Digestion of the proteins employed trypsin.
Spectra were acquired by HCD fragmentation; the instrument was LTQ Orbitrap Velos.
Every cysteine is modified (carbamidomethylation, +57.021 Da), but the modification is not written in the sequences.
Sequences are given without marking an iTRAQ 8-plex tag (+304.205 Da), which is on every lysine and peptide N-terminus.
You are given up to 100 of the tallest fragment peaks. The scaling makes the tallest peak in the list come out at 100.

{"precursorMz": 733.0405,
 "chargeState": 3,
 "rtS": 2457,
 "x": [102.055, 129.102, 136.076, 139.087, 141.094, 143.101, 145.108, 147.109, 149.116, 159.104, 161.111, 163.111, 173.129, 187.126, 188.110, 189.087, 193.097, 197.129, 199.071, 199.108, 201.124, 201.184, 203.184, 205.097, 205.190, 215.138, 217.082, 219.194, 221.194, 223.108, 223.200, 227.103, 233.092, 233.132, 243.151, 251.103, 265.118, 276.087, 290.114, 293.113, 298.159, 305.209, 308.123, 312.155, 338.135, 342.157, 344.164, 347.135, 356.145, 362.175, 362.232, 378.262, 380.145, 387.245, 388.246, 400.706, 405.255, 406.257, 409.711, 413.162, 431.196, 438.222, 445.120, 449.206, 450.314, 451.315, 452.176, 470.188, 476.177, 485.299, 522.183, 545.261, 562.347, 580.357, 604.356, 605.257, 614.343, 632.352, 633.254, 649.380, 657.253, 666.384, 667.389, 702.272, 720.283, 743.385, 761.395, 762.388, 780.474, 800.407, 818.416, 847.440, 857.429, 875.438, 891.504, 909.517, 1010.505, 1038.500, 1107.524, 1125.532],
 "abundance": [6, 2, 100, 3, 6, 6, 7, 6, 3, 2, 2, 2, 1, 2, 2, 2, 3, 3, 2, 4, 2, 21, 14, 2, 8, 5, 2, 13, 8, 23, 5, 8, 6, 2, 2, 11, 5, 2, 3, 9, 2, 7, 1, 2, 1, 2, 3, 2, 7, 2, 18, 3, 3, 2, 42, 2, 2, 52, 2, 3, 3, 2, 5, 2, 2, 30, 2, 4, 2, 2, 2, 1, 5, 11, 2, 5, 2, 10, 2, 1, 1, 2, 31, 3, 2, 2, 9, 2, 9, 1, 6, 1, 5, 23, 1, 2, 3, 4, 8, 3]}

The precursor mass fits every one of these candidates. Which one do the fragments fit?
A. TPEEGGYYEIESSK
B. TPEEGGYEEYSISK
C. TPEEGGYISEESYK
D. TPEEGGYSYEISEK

Answer: D
Matching b and y ions: 7 for A, 7 for B, 7 for C and 12 for D.

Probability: 99%
Peak identities: 102.055 imm(E) | 136.076 imm(Y) | 173.129 internal-IS-CO | 189.087 internal-SE-CO | 199.071 internal-SE-H2O | 199.108 internal-PE-CO | 201.124 internal-IS | 217.082 internal-SE | 223.108 internal-YS-CO | 227.103 internal-PE | 233.092 internal-YS-H2O | 251.103 internal-YS | 265.118 internal-YE-CO | 290.114 internal-GYS-H2O | 293.113 internal-YE | 305.209 whole tag | 308.123 internal-GYS | 338.135 internal-PEE-H2O | 356.145 internal-PEE | 378.262 a1 | 380.145 internal-SYE | 406.257 b1 | 413.162 internal-PEEG | 451.315 y1 | 470.188 internal-PEEGG | 485.299 b2-H2O | 562.347 y2-H2O | 580.357 y2 | 604.356 a3 | 614.343 b3-H2O | 632.352 b3 | 633.254 internal-PEEGGY | 649.380 y3-H2O | 667.389 y3 | 743.385 b4-H2O | 761.395 b4 | 762.388 b4 M+1 | 780.474 y4 | 800.407 b5-H2O | 818.416 b5 | 847.440 a6 | 857.429 b6-H2O | 875.438 b6 | 891.504 y5-H2O | 909.517 y5 | 1010.505 a7 | 1038.500 b7 | 1107.524 b8-H2O | 1125.532 b8